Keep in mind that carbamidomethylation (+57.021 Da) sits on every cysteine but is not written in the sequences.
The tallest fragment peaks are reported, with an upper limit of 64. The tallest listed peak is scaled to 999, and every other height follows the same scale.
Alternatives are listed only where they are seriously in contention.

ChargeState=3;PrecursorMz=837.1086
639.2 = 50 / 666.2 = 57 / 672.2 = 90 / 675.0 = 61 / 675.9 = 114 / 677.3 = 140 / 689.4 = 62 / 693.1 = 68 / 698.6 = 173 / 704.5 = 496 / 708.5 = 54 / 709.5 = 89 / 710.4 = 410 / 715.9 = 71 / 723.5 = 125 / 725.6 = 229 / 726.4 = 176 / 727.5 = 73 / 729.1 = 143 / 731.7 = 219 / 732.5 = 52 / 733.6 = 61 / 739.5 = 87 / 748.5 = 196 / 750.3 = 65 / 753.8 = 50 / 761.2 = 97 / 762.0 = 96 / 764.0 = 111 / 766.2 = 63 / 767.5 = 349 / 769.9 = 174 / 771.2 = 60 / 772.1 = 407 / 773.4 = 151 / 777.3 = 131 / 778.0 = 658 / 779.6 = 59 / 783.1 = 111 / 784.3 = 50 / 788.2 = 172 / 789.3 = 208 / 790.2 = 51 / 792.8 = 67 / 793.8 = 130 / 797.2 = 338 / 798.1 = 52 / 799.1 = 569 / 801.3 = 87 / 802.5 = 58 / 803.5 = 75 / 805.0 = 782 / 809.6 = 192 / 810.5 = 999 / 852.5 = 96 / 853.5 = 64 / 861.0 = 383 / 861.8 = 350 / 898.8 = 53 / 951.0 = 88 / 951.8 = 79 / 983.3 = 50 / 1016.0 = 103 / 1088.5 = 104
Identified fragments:
789.3  y7
799.1  y21 3+
797.2  b14 2+
861.0  b15 2+ +K
790.2  y7 13C
ID: DRAVFHPALRNVSEKPM(+15.99)KVNGQ
Match probability: 90%
Mods: oxidation on M17
Theoretical neutral mass: 2508.3020 Da
Precursor mass error: +0.8 ppm
Backbone bonds with an ion: 3 of 21
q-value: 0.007
Order not fixed by the main ion series: R2-E14, P16-Q22

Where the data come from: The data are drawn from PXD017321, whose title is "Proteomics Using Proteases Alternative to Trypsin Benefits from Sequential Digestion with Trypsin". Sampled organism(s): Schizosaccharomyces pombe OY26. Experimental condition: strain: oy26; material: whole cell lysate; extract: in-gel digest with AspN. Cleaved with Asp-N. Measured on LTQ Orbitrap Elite (CID). Low-resolution MS/MS; allow 0.5 m/z on fragment masses.